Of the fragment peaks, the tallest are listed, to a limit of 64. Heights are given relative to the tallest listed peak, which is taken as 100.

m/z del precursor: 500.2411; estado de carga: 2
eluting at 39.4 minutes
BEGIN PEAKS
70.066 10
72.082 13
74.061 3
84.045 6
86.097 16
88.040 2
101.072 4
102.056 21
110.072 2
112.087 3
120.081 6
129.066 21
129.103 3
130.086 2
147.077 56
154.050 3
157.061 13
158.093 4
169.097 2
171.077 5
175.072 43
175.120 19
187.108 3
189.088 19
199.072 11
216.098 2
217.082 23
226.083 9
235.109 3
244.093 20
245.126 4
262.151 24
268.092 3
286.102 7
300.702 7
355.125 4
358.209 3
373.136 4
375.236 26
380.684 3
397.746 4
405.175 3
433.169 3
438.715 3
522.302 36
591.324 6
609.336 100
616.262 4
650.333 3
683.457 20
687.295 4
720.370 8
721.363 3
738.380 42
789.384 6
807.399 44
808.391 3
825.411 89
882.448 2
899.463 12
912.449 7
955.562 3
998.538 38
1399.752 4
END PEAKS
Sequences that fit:
1. SSSESFISR | 0.99
Mods: none
Mass error: +0.8 ppm
Share of listed intensity explained: 75%
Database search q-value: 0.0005
Protein match: Rabankyrin-5 (ANKFY1, Q9P2R3)
Residues: 45-53
Organism: Homo sapiens
Order taken from the database: none
Peak labels:
m/z 175.12: y1
m/z 262.15: y2
m/z 375.24: y3
m/z 522.30: y4
m/z 609.34: y5
m/z 738.38: y6
m/z 825.41: y7
m/z 912.45: y8
m/z 175.07: b2
m/z 158.09: y1-NH3
m/z 245.13: y2-NH3
m/z 358.21: y3-NH3
m/z 591.32: y5-H2O
m/z 720.37: y6-H2O
m/z 807.40: y7-H2O
m/z 808.39: y7-NH3
m/z 157.06: b2-H2O
m/z 244.09: b3-H2O
m/z 373.14: b4-H2O
m/z 147.08: a2
m/z 189.09: internal-SE-CO
m/z 199.07: internal-SE-H2O
m/z 217.08: internal-SE
m/z 235.11: internal-SF
m/z 84.05: imm. E-H2O
m/z 86.10: imm. L/I
m/z 102.06: imm. E
m/z 112.09: imm. R-NH3
m/z 120.08: imm. F

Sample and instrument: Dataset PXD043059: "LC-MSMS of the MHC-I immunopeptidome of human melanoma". The analysed material came from Homo sapiens. Conditions of this sample: extract: MHC class I immunoprecipitated peptides. The peptides were not produced by a protease digestion step. Mass spectrometer used: orbitrap.